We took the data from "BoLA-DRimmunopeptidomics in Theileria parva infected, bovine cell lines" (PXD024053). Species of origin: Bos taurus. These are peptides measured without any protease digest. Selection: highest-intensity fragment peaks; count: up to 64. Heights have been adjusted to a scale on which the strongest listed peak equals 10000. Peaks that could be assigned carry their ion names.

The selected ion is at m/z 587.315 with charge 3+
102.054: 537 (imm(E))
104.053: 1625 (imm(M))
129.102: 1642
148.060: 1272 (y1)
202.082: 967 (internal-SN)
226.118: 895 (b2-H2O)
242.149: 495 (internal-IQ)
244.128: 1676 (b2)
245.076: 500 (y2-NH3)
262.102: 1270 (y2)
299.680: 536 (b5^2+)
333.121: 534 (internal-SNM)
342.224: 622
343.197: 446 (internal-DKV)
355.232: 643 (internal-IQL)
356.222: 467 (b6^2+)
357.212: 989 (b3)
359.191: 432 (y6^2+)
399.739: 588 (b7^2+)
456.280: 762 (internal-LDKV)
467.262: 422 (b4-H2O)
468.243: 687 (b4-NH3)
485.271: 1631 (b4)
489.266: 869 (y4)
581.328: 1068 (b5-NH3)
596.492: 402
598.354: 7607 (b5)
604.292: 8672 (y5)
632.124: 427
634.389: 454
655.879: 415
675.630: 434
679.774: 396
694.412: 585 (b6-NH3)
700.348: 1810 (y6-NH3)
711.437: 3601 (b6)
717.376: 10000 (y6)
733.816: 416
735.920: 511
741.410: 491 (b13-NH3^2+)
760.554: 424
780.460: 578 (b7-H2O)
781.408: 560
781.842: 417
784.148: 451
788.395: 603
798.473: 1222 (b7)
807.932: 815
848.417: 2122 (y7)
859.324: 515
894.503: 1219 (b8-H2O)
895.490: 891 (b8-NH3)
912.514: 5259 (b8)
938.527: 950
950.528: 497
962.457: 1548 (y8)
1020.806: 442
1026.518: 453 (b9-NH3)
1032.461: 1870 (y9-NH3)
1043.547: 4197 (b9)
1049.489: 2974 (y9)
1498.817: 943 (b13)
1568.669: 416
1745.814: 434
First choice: DKIQLISNMLDKVNE, probability 85%; or KDIQLISNMLDKVNE, probability 15%
These differ by one swap of neighbours.
Modifications: none
Bonds covered: 12 of 14
Protein: Phosphoglycerate kinase 1 (PGK1, Q3T0P6)
Residues: 219-233
Taxon: Bos taurus
Neutral mass: 1758.923 Da
Order not shown by the fragments: D1-K2, K12-V13